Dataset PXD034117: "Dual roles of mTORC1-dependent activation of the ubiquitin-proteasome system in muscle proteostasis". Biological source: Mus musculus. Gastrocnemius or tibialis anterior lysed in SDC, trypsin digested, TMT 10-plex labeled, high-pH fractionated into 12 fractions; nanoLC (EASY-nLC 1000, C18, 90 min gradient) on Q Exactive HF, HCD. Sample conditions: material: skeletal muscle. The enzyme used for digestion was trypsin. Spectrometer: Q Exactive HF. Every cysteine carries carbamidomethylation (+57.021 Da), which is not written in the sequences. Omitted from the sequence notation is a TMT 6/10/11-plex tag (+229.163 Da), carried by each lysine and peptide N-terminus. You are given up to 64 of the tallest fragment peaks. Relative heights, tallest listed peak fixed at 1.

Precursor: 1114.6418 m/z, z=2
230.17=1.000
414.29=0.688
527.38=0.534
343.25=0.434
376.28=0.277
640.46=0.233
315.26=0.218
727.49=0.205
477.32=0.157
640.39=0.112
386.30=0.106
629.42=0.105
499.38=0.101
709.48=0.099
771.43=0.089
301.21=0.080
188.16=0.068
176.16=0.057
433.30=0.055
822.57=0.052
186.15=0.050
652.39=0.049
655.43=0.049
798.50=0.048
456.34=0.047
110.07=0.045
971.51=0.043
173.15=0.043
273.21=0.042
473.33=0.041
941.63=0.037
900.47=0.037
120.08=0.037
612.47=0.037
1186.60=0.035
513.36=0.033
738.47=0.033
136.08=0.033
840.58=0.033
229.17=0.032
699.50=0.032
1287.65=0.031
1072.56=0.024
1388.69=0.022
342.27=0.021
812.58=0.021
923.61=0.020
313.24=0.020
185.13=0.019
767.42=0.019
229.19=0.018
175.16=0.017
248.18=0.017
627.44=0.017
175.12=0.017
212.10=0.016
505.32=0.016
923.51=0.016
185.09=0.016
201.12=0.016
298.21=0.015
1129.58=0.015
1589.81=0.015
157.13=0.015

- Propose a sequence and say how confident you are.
  LALLSLTTGGTAEMYTK [confident]

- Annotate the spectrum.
  136.08: immonium Y, 157.13: int. AL-CO, 185.13: int. AL, 201.12: int. LS, 230.17: whole tag, 298.21: int. ALL, 315.26: a(1)+, 343.25: b(1)+, 376.28: y(1)+, 386.30: a(2)+, 414.29: b(2)+, 477.32: y(2)+, 499.38: a(3)+, 527.38: b(3)+, 612.47: a(4)+, 640.39: y(3)+, 640.46: b(4)+, 699.50: a(5)+, 709.48: b(5)-H2O+, 727.49: b(5)+, 771.43: y(4)+, 812.58: a(6)+, 822.57: b(6)-H2O+, 840.58: b(6)+, 900.47: y(5)+, 923.61: b(7)-H2O+, 941.63: b(7)+, 971.51: y(6)+, 1072.56: y(7)+, 1129.58: y(8)+, 1186.60: y(9)+, 1287.65: y(10)+, 1388.69: y(11)+

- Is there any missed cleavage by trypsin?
  None present.